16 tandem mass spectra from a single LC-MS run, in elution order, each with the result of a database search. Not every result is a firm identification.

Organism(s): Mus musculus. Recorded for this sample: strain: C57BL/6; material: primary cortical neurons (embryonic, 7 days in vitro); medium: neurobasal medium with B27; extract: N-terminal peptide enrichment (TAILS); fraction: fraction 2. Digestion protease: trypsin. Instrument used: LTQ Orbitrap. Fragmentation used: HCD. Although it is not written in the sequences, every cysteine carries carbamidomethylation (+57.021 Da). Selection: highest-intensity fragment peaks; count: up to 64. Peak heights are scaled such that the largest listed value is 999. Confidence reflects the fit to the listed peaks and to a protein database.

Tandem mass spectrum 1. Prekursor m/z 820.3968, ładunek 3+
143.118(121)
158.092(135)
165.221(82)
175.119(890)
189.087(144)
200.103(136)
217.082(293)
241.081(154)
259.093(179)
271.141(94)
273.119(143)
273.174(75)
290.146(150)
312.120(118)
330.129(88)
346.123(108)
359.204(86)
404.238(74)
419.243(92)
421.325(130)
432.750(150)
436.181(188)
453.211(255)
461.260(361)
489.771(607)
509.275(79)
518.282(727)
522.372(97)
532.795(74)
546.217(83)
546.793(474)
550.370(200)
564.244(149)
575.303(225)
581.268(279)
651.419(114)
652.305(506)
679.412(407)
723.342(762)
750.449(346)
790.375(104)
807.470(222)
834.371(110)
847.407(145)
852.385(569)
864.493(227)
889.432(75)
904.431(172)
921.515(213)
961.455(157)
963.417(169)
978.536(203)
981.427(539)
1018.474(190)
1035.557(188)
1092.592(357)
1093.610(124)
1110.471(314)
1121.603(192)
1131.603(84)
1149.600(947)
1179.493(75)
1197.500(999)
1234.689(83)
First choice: [Dimethyl:2H(4)]-VEK[Dimethyl:2H(4)]EEAGGGGGGGISEEEAAQYDR
Conf.: very likely, 90%
Molecular formula: C101H151[2H]8N29O42
Identified fragments:
mz,ion
158.092,y1-NH3
175.119,y1
189.087,SE-CO internal
200.103,AQ internal
217.082,SE internal
241.081,EE-H2O internal
259.093,EE internal
271.141,AAQ internal
273.119,y2-NH3
290.146,y2
312.120,EEA-H2O internal
330.129,EEA internal
346.123,SEE internal
404.238,b7^2
419.243,EK[Dimethyl:2H(4)]E internal
421.325,b3
432.750,b8^2
436.181,y3-NH3
453.211,y3
461.260,b9^2
489.771,b10^2
509.275,b11-H2O^2
518.282,b11^2
522.372,a4
546.793,b12^2
550.370,b4
564.244,y4-NH3
575.303,b13^2
581.268,y4
651.419,a5
652.305,y5
679.412,b5
723.342,y6
750.449,b6
807.470,b7
834.371,y7-H2O
852.385,y7
864.493,b8
921.515,b9
963.417,y8-H2O
978.536,b10
981.427,y8
1035.557,b11
1110.471,y9
1121.603,a13
1149.600,b13
1179.493,y10-H2O
1197.500,y10

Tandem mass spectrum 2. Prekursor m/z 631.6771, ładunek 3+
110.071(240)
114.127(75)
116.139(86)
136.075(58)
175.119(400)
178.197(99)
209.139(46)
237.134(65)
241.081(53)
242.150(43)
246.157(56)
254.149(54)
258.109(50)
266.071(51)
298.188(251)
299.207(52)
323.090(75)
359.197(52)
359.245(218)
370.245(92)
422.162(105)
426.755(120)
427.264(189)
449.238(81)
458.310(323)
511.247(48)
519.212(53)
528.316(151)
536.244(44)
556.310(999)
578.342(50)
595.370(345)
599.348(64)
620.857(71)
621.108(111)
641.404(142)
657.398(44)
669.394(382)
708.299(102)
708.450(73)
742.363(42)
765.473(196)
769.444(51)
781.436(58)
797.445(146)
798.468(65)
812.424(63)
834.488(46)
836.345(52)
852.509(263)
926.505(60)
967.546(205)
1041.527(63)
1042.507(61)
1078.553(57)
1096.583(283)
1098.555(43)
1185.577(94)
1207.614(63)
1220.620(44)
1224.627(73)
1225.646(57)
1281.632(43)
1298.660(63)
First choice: K[Dimethyl]AAAGELQEDSGLHVLAR
Conf.: toss-up, 55%
Runners-up: [Dimethyl]-KAAAGELQEDSGLHVLAR [long shot, 35%]; other [long shot, 10%]
Identified fragments for the first candidate:
mz,ion
110.071,immonium H
175.119,y1
209.139,HV-CO internal
237.134,HV internal
242.150,LQ internal
246.157,y2
258.109,QE internal
298.188,y5^2
299.207,b3
359.245,y3
370.245,b4
426.755,y8^2
427.264,b5
458.310,y4
528.316,a6
556.310,b6
578.342,y5-NH3
595.370,y5
641.404,a7
669.394,b7
708.450,y6
765.473,y7
797.445,b8
834.488,y8-H2O
852.509,y8
926.505,b9
967.546,y9
1041.527,b10
1078.553,y10-H2O
1096.583,y10
1185.577,b12
1207.614,y11-NH3
1224.627,y11
1281.632,b13-NH3
1298.660,b13

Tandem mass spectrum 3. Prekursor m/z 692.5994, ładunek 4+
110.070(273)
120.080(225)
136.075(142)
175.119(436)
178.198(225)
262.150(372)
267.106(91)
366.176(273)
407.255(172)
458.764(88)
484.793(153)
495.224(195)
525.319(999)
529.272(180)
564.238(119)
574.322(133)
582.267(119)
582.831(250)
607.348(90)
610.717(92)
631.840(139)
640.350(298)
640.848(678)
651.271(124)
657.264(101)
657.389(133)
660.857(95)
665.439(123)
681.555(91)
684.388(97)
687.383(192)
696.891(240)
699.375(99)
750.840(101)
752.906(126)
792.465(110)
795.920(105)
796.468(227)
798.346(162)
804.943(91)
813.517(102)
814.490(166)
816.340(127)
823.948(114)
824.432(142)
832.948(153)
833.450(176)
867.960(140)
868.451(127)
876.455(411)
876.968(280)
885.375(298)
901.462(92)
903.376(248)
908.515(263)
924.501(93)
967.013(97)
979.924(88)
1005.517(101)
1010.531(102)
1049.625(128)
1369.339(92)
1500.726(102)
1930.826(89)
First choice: DLHESSFSLSGSQIDDHVPK[Dimethyl]RASAR
Conf.: likely, 80%
Runners-up: other [long shot, 20%]
Identified fragments:
mz,ion
110.070,immonium H
120.080,immonium F
175.119,y1
267.106,HE internal
366.176,b3
407.255,y7^2
495.224,b4
525.319,y9^2
564.238,b5-H2O
574.322,y10-NH3^2
582.831,y10^2
631.840,y11-NH3^2
640.350,y11^2
651.271,b6-H2O
696.891,y12^2
795.920,y14-NH3^2
796.468,y7-NH3
798.346,b7-H2O
813.517,y7
816.340,b7
823.948,y15-H2O^2
824.432,y15-NH3^2
832.948,y15^2
833.450,y15^2+i
867.960,y16-NH3^2
876.455,y16^2
885.375,b8-H2O
903.376,b8
924.501,y17-NH3^2
1049.625,y9

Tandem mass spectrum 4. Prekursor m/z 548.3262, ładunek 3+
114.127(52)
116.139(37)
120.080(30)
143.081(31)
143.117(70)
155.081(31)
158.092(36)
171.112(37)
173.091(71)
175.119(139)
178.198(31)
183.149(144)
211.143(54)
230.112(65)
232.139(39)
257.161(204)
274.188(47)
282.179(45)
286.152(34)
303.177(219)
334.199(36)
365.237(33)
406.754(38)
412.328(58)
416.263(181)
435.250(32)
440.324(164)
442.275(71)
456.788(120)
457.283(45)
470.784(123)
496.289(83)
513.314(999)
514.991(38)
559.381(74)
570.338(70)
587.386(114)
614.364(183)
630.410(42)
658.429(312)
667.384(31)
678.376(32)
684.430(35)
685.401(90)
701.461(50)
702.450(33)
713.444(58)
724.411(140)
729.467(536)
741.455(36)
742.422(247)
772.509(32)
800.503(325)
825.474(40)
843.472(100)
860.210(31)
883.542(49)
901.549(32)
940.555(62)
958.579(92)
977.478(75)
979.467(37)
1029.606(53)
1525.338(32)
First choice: AVLK[Dimethyl]FAAATGATPIAGR
Conf.: very likely, 85%
Runners-up: other [long shot, 15%]
Molecular formula: C75H127N21O20
Identified fragments:
mz,ion
120.080,immonium F
143.081,AA internal
143.117,a2
155.081,AT-H2O internal
158.092,y1-NH3
171.112,b2
173.091,AT internal
175.119,y1
183.149,PI-CO internal
211.143,PI internal
230.112,ATG internal
232.139,y2
257.161,y5^2
282.179,PIA internal
286.152,y3-NH3
303.177,y3
334.199,y7-H2O^2
365.237,b7^2
412.328,a4
416.263,y4
440.324,b4
442.275,b9-H2O^2
470.784,b10-H2O^2
496.289,y5-NH3
513.314,y5
587.386,b5
614.364,y6
658.429,b6
667.384,y7-H2O
685.401,y7
724.411,y8-H2O
729.467,b7
742.422,y8
772.509,a8
800.503,b8
843.472,y9
883.542,b9-H2O
901.549,b9
940.555,b10-H2O
958.579,b10
1029.606,b11

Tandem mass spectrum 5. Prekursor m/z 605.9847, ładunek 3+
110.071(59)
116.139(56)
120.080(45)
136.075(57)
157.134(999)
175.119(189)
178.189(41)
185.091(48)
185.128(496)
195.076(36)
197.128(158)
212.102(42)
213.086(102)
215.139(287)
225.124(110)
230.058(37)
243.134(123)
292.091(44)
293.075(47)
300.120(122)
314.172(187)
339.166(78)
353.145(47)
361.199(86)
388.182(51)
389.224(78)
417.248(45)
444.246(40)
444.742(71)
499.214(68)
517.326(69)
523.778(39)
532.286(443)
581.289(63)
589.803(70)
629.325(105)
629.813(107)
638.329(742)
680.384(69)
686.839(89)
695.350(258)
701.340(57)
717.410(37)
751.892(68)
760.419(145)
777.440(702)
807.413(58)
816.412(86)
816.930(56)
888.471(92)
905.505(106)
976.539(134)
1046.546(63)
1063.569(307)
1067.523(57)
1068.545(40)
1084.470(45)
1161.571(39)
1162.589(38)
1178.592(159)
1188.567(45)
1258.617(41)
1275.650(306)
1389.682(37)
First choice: AIEINPDSAQPYK[Dimethyl]WR
Conf.: very likely, 90%
Molecular formula: C83H126N22O24
Identified fragments:
mz,ion
136.075,immonium Y
157.134,a2
175.119,y1
185.091,PD-CO internal
185.128,b2
212.102,NP internal
213.086,PD internal
215.139,IE-CO internal
225.124,IE-H2O internal
243.134,IE internal
300.120,PDS internal
314.172,b3
361.199,y2
389.224,y5^2
417.248,PYK[Dimethyl] internal
444.742,y6-NH3^2
499.214,PDSAQ internal
517.326,y3
523.778,y8-NH3^2
532.286,y8^2
581.289,y9-NH3^2
589.803,y9^2
629.325,y10-H2O^2
629.813,y10-NH3^2
638.329,y10^2
680.384,y4
686.839,y11-NH3^2
695.350,y11^2
751.892,y12^2
760.419,y5-NH3
777.440,y5
807.413,y13-H2O^2
816.412,y13^2
888.471,y6-NH3
905.505,y6
976.539,y7
1046.546,y8-NH3
1063.569,y8
1161.571,y9-NH3
1178.592,y9
1258.617,y10-NH3
1275.650,y10
1389.682,y11

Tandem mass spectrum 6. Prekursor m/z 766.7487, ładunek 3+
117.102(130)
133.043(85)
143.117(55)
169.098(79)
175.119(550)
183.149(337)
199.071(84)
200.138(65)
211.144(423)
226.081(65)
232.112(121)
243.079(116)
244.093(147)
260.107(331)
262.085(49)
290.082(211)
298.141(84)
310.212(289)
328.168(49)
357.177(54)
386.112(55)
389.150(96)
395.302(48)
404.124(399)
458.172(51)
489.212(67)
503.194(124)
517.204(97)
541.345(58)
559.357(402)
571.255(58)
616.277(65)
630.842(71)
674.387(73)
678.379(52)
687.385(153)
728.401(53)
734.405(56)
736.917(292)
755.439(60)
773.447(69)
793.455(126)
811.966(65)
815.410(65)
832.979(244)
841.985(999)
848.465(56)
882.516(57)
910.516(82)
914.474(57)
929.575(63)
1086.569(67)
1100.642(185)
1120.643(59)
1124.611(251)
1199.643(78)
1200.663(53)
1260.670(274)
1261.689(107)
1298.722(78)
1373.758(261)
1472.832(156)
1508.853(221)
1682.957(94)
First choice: VCENIPIVLCGNK[Dimethyl]VDIK[Dimethyl]DR
Conf.: very likely, 90%
Molecular formula: C99H172N28O30S2
Identified fragments:
mz,ion
133.043,immonium C(cam)
175.119,y1
183.149,IP-CO internal
211.144,IP internal
226.081,EN-H2O internal
232.112,a2
244.093,EN internal
260.107,b2
262.085,CE-CO internal
290.082,CE internal
310.212,PIV internal
357.177,ENI internal
386.112,CEN-H2O internal
389.150,b3
404.124,CEN internal
503.194,b4
517.204,CENI internal
541.345,y4-H2O
559.357,y4
616.277,b5
630.842,y10^2
674.387,y5
678.379,y11-H2O^2
687.385,y11^2
728.401,y12-NH3^2
736.917,y12^2
755.439,y6-H2O
773.447,y6
793.455,y13^2
832.979,y14-H2O^2
841.985,y14^2
929.575,y7
1100.642,y9
1260.670,y10
1373.758,y11
1472.832,y12
1682.957,y14

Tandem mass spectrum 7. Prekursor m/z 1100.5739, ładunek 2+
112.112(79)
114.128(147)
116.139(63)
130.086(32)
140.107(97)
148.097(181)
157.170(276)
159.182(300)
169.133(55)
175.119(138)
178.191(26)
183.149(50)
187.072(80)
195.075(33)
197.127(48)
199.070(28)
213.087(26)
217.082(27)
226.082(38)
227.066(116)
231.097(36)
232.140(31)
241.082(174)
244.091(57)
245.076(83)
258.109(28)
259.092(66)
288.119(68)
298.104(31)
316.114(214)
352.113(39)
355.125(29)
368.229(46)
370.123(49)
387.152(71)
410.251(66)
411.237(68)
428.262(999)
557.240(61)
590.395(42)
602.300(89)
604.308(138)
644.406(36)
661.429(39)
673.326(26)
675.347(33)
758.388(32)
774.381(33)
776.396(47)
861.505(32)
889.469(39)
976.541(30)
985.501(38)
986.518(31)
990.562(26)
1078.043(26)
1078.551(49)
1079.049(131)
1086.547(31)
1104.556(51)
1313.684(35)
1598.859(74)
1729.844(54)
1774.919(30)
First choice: [Dimethyl]-K[Dimethyl]ACADATLSQITNNIDPVGR
Conf.: toss-up, 40%
Runners-up: other [toss-up, 60%]
Identified fragments:
mz,ion
157.170,a1
175.119,y1
232.140,y2
258.109,ADA internal
288.119,DAT internal
410.251,y4-H2O
411.237,y4-NH3
428.262,y4
602.300,b5
673.326,b6
774.381,b7
985.501,y9
1313.684,y12
1598.859,y15

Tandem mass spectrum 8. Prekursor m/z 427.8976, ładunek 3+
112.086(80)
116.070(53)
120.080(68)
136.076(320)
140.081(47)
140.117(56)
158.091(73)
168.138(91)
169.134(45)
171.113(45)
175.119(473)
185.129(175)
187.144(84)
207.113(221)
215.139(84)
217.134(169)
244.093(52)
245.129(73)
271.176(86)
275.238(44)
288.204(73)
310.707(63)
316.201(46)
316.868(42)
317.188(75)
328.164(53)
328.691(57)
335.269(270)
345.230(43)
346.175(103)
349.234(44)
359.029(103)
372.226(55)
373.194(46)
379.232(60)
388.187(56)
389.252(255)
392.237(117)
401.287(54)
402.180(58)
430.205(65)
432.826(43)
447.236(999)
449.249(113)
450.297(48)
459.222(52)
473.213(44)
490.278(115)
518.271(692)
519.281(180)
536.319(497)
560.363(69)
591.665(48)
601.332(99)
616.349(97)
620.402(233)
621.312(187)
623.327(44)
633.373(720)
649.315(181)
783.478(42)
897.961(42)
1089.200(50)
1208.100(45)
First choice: R[Dimethyl]FDAMPFTLR
Conf.: very likely, 85%
Runners-up: other [long shot, 15%]
Molecular formula: C59H92N16O14S
Identified fragments:
mz,ion
112.086,immonium R-NH3
120.080,immonium F
158.091,y1-NH3
175.119,y1
187.144,TL-CO internal
215.139,TL internal
217.134,PF-CO internal
245.129,PF internal
271.176,y2-NH3
288.204,y2
317.188,y5^2
328.164,PFT-H2O internal
346.175,PFT internal
372.226,y3-NH3
389.252,y3
430.205,b3-NH3
447.236,b3
490.278,a4
518.271,b4
536.319,y4
616.349,y5-NH3
633.373,y5
649.315,b5

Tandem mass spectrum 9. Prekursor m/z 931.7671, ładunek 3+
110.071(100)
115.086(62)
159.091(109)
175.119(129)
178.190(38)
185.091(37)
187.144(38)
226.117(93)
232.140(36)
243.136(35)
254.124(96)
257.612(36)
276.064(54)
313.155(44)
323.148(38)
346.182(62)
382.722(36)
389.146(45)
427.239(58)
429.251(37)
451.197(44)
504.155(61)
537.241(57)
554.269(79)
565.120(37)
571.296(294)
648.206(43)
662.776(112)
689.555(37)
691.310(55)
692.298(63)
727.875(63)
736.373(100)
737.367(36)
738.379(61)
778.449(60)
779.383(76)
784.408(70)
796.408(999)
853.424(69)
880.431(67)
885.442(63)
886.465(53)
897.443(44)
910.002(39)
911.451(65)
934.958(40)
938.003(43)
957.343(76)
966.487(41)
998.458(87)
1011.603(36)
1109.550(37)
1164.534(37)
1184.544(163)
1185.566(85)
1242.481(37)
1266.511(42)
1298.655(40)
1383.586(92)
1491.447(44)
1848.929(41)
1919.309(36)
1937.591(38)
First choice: no peptide assigned

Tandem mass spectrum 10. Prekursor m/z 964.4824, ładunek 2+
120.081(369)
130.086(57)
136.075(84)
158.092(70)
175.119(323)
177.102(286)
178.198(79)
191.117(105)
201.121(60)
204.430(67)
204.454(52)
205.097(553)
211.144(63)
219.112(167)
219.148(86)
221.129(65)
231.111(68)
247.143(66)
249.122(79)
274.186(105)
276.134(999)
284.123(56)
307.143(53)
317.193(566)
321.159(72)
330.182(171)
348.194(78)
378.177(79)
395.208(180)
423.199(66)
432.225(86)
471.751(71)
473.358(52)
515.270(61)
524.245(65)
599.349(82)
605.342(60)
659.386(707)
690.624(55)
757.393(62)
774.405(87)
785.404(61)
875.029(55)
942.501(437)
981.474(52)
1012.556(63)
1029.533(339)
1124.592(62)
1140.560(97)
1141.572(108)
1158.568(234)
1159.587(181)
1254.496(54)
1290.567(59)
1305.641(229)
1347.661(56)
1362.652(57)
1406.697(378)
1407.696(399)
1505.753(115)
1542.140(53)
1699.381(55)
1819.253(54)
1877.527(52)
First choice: GFAFVTFESPADAK[Dimethyl]DAAR
Conf.: very likely, 85%
Runners-up: other [long shot, 15%]
Molecular formula: C88H130N22O27
Identified fragments:
mz,ion
120.081,immonium F
158.092,y1-NH3
175.119,y1
177.102,a2
191.117,FA-CO internal
201.121,VT internal
205.097,b2
219.112,FA internal
219.148,FV-CO internal
221.129,TF-CO internal
231.111,TF-H2O internal
247.143,FV internal
249.122,TF internal
276.134,b3
284.123,PAD internal
317.193,y3
330.182,FVT-H2O internal
348.194,FVT internal
395.208,a4
423.199,b4
432.225,y4
471.751,y9^2
515.270,y10^2
659.386,y6
757.393,y7-NH3
774.405,y7
942.501,y9
1029.533,y10
1140.560,y11-H2O
1141.572,y11-H2O+i
1158.568,y11
1305.641,y12
1406.697,y13
1407.696,y13+i
1505.753,y14

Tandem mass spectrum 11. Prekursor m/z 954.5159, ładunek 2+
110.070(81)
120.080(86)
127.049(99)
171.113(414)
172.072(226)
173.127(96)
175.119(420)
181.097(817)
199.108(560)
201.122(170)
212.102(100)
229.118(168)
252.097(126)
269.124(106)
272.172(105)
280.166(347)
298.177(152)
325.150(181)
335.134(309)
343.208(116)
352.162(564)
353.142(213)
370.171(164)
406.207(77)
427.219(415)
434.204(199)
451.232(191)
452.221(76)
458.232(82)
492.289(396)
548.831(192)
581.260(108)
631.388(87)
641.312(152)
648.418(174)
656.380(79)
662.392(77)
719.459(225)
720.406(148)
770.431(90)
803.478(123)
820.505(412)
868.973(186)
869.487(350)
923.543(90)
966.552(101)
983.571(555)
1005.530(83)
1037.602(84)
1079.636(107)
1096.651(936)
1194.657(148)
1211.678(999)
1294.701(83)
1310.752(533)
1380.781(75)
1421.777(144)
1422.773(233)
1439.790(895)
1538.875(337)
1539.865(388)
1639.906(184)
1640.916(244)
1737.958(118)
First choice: GNPTVEVDLYTAK[Dimethyl]GLFR
Conf.: very likely, 90%
Molecular formula: C87H138N22O26
Identified fragments:
mz,ion
120.080,immonium F
171.113,GL internal
172.072,b2
173.127,TV-CO internal
175.119,y1
181.097,PT-H2O internal
199.108,PT internal
201.122,TV internal
212.102,NP internal
229.118,VE internal
252.097,b3-NH3
269.124,b3
280.166,PTV-H2O internal
298.177,PTV internal
352.162,b4-H2O
353.142,b4-NH3
370.171,b4
427.219,PTVE internal
451.232,b5-H2O
452.221,b5-NH3
492.289,y4
548.831,y9^2
581.260,b6-NH3
631.388,y5-NH3
641.312,PTVEVD internal
648.418,y5
719.459,y6
720.406,y12^2
803.478,y7-NH3
820.505,y7
868.973,y15^2
966.552,y8-NH3
983.571,y8
1079.636,y9-NH3
1096.651,y9
1194.657,y10-NH3
1211.678,y10
1310.752,y11
1421.777,y12-H2O
1422.773,y12-NH3
1439.790,y12
1538.875,y13
1639.906,y14
1640.916,y14+i

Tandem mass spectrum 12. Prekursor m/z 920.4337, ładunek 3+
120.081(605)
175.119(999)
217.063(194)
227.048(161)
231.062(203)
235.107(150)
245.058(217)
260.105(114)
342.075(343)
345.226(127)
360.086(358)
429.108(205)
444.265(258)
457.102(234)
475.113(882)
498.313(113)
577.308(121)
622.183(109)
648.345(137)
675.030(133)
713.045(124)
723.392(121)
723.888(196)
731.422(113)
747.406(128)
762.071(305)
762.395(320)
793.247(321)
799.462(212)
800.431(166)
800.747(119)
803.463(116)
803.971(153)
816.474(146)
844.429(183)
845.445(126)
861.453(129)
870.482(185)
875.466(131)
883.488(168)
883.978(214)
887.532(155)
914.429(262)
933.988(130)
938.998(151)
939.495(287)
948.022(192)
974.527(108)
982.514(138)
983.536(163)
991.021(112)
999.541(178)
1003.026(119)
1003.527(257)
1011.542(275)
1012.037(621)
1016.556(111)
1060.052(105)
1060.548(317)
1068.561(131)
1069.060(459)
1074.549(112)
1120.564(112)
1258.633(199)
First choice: CTDDFNGAQCKAVCVEAGM[Oxidation]IALRR via the M+1 peak
Conf.: toss-up, 60%
Runners-up: other [toss-up, 40%]
Identified fragments:
mz,ion
120.081,immonium F
175.119,y1
875.466,y15^2
914.429,p-NH3^3
939.495,y16^2
1003.527,y18^2
1060.548,y19^2

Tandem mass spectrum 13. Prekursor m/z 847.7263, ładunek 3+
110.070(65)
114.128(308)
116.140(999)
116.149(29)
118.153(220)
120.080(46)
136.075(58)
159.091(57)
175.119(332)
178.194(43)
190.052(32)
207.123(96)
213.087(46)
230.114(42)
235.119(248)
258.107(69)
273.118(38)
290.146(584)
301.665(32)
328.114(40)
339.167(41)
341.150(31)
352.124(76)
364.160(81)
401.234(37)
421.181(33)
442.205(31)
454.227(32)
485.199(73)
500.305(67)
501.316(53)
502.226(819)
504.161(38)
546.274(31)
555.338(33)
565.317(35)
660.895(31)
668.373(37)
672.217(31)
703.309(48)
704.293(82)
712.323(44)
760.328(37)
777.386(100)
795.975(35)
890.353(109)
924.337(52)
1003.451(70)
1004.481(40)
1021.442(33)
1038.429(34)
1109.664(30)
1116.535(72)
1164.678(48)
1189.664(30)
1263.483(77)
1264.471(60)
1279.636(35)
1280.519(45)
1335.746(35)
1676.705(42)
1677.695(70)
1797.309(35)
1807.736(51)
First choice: [Dimethyl:2H(4)]-LQEVPHEGPMCDLLWSDPDDR
Conf.: toss-up, 40%
Runners-up: other [toss-up, 60%]
Identified fragments:
mz,ion
110.070,immonium H
118.153,a1
159.091,immonium W
175.119,y1
207.123,PH-CO internal
213.087,DP internal
230.114,QE-CO internal
235.119,PH internal
258.107,QE internal
273.118,y2-NH3
290.146,y2
328.114,DPD internal
364.160,PHE internal
421.181,PHEG internal
454.227,QEVP internal
485.199,y4-NH3
502.226,y4
504.161,PMCD internal
1003.451,y8
1116.535,y9
1676.705,y14
1677.695,y14+i

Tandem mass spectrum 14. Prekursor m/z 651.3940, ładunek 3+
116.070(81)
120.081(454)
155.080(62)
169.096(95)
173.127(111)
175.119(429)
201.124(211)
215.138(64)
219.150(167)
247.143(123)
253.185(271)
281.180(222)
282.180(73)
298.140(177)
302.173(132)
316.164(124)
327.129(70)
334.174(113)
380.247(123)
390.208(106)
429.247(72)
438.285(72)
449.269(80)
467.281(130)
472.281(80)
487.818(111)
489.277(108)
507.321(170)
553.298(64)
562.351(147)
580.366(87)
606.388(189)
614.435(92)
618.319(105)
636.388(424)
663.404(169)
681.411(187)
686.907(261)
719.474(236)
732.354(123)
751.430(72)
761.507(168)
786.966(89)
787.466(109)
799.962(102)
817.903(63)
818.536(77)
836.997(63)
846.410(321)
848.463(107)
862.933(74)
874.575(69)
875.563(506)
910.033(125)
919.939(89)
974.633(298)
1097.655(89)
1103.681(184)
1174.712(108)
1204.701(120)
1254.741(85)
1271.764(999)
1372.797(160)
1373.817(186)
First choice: [Dimethyl:2H(4)]-TFVSITPAEVGVLVGK[Dimethyl:2H(4)]DR
Conf.: very likely, 90%
Molecular formula: C89H142[2H]8N22O26
Identified fragments:
mz,ion
120.081,immonium F
169.096,PA internal
173.127,SI-CO internal
175.119,y1
201.124,SI internal
215.138,IT internal
219.150,FV-CO internal
247.143,FV internal
253.185,a2
281.180,b2
298.140,PAE internal
302.173,SIT internal
316.164,FVS-H2O internal
334.174,FVS internal
380.247,b3
438.285,y8^2
449.269,b4-H2O
467.281,b4
487.818,y9^2
507.321,y4
553.298,PAEVGV internal
562.351,b5-H2O
580.366,b5
606.388,y5
636.388,y12^2
663.404,b6-H2O
681.411,b6
686.907,y13^2
719.474,y6
786.966,y15^2
787.466,y15^2+i
818.536,y7
875.563,y8
910.033,y17^2
974.633,y9
1103.681,y10
1174.712,y11
1254.741,y12-NH3
1271.764,y12
1372.797,y13

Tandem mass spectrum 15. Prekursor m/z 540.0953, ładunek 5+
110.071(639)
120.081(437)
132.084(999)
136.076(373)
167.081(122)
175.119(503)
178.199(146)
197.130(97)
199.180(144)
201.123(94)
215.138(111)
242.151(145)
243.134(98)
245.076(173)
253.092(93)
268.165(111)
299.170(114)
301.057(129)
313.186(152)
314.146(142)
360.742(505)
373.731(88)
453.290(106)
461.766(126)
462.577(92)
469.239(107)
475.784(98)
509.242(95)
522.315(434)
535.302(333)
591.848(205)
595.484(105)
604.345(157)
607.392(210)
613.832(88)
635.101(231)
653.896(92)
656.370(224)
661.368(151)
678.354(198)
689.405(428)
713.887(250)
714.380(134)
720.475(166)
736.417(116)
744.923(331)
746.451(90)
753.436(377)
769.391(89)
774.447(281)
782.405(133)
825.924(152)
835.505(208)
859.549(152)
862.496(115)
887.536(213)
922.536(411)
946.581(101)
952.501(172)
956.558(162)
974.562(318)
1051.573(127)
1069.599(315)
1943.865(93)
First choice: [Dimethyl]-MIIYRDLISHDELFSDIYK[Dimethyl]IR
Conf.: very likely, 90%
Molecular formula: C125H198N30O34S
Identified fragments:
mz,ion
110.071,immonium H
120.081,immonium F
132.084,a1
136.076,immonium Y
175.119,y1
201.123,IS internal
215.138,EL-CO internal
243.134,EL internal
245.076,DE internal
253.092,HD internal
360.742,y5^2
461.766,y7^2
462.577,b11^3
535.302,y8^2
591.848,y9^2
607.392,y4
656.370,y10^2
713.887,y11^2
720.475,y5
782.405,y12^2
825.924,y13^2
835.505,y6
922.536,y7
1069.599,y8

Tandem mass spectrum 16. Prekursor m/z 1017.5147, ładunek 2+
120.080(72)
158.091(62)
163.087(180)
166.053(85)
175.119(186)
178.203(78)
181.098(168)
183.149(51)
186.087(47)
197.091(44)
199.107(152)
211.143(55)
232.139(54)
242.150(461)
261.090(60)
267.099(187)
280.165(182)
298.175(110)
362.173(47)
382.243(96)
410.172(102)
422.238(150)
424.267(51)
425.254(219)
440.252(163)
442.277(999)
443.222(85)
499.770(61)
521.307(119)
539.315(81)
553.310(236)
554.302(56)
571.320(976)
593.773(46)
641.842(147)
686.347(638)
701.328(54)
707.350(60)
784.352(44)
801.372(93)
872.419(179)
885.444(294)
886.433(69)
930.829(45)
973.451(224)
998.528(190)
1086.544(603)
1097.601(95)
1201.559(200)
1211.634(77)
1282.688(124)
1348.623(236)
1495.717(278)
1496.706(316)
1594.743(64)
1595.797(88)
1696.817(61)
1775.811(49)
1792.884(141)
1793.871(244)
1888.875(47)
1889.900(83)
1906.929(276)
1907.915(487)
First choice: [Dimethyl]-VNPTVFFDITADDEPLGR
Conf.: very likely, 90%
Molecular formula: C92H140N22O30
Identified fragments:
mz,ion
120.080,immonium F
158.091,y1-NH3
175.119,y1
181.098,PT-H2O internal
183.149,PL-CO internal
199.107,PT internal
211.143,PL internal
232.139,y2
242.150,b2
280.165,PTV-H2O internal
298.175,PTV internal
410.172,FFD internal
422.238,b4-H2O
424.267,y4-H2O
425.254,y4-NH3
440.252,b4
442.277,y4
521.307,b5-H2O
539.315,b5
553.310,y5-H2O
554.302,y5-NH3
571.320,y5
686.347,y6
784.352,y7-NH3
801.372,y7
872.419,y8
973.451,y9
1086.544,y10
1201.559,y11
1348.623,y12
1495.717,y13
1594.743,y14
1792.884,y16
1888.875,y17-H2O
1889.900,y17-NH3
1906.929,y17